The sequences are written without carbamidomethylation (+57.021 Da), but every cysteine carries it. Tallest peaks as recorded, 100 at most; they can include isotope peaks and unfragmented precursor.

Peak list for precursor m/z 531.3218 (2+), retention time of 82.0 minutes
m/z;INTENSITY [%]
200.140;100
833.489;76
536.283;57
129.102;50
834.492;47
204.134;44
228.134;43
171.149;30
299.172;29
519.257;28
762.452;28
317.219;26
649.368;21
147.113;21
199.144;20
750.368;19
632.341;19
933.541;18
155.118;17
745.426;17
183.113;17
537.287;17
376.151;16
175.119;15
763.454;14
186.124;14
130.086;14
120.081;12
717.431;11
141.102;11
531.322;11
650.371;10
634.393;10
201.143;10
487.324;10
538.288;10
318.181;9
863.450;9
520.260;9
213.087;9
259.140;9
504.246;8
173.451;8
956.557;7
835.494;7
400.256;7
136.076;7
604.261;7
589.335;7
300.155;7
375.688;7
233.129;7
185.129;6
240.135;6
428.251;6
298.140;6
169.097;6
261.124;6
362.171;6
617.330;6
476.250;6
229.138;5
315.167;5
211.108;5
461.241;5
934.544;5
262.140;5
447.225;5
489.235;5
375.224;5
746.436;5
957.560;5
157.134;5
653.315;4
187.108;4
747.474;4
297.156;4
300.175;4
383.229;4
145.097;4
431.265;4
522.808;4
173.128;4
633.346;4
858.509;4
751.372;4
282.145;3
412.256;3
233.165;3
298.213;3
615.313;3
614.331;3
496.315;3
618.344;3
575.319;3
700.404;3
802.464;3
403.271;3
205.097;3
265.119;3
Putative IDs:
#1 KGEIFGILGK: 0.99
Modified residues: none; Molecular formula: C50H84N12O13; Monoisotopic mass: 1060.6281 Da; Precursor mass error: +0.9 ppm; Matched intensity: 31%; Backbone bonds with an ion: 9 of 9; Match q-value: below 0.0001; Taxon: Fusobacterium nucleatum; Precursor neutral mass: 1060.629 Da; Residues the ladder does not order: none
Ion assignments:
imm F: 120.081
y1-H2O: 129.102
y1-NH3: 130.086
y1: 147.113
b2-NH3: 169.097
b2: 186.124
y2-NH3: 187.108
y2: 204.134
internal-GEI-H2O: 282.145
b3-H2O: 297.156
b3-NH3: 298.140
internal-GEI: 300.155
b3: 315.167
y3: 317.219
internal-IFG: 318.181
a4: 400.256
b4: 428.251
internal-IFGI: 431.265
internal-GEIF: 447.225
y5: 487.324
precursor-NH3++: 522.808
precursor++: 531.322
b5: 575.319
b6-H2O: 614.331
b6-NH3: 615.313
b6: 632.341
b6 iso1: 633.346
y6: 634.393
a7: 717.431
b7: 745.426
b7 iso1: 746.436
y7: 747.474
b8: 858.509
y9: 933.541
y9 iso1: 934.544
Apparently also in the isolation window: NIALIPYTR (2+, m/z 530.81): y1 175.119, b2 228.134, b3 299.172, b4 412.256, y4 536.283, y5 649.368, y6 762.452, y7 833.489

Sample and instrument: Sample source (organism): Fusobacterium nucleatum subsp. nucleatum ATCC 23726. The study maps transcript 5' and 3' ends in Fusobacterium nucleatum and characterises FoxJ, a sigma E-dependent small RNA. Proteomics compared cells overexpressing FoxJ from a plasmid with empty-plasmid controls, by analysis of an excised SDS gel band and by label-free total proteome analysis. The sample: strain: ATCC 23726; material: cells; genome: NZ_CP028109.1. Protein cleavage by trypsin. Data were collected with HCD fragmentation on Orbitrap Fusion.